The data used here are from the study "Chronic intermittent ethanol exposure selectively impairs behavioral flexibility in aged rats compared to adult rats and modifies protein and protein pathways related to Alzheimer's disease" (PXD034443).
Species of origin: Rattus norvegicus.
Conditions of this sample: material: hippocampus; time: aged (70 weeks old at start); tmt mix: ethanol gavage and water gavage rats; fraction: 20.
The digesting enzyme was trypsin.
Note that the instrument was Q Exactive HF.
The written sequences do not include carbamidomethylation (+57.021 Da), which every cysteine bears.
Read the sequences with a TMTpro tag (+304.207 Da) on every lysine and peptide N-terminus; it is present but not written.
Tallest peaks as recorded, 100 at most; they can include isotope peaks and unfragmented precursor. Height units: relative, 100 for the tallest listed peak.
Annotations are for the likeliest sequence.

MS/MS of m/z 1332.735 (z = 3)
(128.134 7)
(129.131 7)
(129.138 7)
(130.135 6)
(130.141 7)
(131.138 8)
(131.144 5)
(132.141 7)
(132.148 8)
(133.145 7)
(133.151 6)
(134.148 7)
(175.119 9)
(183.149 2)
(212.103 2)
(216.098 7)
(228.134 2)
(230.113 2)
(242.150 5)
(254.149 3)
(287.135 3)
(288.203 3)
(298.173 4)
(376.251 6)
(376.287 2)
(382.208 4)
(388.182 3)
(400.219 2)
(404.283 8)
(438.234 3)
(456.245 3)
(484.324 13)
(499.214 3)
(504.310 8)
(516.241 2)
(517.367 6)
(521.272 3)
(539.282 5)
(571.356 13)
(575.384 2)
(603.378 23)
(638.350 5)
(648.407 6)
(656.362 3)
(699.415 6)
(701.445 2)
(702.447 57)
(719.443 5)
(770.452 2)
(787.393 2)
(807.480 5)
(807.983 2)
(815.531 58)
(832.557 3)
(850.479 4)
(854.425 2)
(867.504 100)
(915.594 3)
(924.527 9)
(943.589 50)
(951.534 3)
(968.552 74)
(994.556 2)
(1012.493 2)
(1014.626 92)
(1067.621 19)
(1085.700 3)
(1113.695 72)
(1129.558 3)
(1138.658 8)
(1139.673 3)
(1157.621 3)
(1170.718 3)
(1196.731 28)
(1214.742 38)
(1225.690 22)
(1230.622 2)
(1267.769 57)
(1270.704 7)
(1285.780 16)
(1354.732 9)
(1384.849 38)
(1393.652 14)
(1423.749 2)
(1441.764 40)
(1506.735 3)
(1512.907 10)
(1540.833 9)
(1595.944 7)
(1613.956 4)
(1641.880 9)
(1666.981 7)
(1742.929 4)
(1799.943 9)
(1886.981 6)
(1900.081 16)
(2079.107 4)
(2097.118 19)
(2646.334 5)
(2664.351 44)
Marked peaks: 175.119 (y1 +R), 288.203 (y2 +L), 484.324 (y4 +PV), 571.356 (y5 +S), 699.415 (y6 +Q), 770.452 (y7 +A), 867.504 (y8 +P), 968.552 (y9 +T), 1067.621 (y10 +V), 1138.658 (y11 +A), 1225.690 (y12 +S), 1354.732 (y13 +E), 1441.764 (y14 +S), 1540.833 (y15 +V), 1641.880 (y16 +T), 1742.929 (y17 +T), 1799.943 (y18 +G), 1886.981 (y19 +S), 2097.118 (y21 +PL), 376.251 (b1 +A), 504.310 (b2 +Q), 603.378 (b3 +V), 702.447 (b4 +V), 815.531 (b5 +L), 943.589 (b6 +Q), 1014.626 (b7 +A), 1113.695 (b8 +V), 1214.742 (b9 +T), 1285.780 (b10 +A), 1384.849 (b11 +V), 1512.907 (b12 +Q), 1613.956 (b13 +T), 1900.081 (b16 +ANT), 850.479 (y8-NH3), 951.534 (y9-NH3), 1423.749 (y14-H2O), 2079.107 (y21-H2O), 1196.731 (b9-H2O), 1267.769 (b10-H2O), 1595.944 (b13-H2O), 1666.981 (b14-H2O), 575.384 (a3), 915.594 (a6), 1085.700 (a8), 212.103 (int. QT-H2O), 216.098 (int. NT), 228.134 (int. QV), 230.113 (int. QT), 242.150 (int. LQ), 287.135 (int. TAN), 388.182 (int. TANT), 400.219 (int. QAVT), 456.245 (int. PLSGT), 128.134 (reporter), 129.131 (reporter), 129.138 (reporter), 130.135 (reporter), 130.141 (reporter), 131.138 (reporter), 131.144 (reporter), 132.141 (reporter), 132.148 (reporter), 133.145 (reporter), 133.151 (reporter), 134.148 (reporter)
Leading candidate: AQVVLQAVTAVQTANTPLSGTTVSESAVTPAQSPVLR
Chance of being right: 99%
Close rivals: -
PTMs: only the fixed ones; Molecular formula: C167[13C]7H296N46[15N]2O58; Matched intensity: 86%; Backbone bonds with an ion: 32 of 36; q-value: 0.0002; Species: Rattus norvegicus; Observed mass: 3995.183 Da; Residues the ladder does not order: A14-T16, P17-L18, P34-V35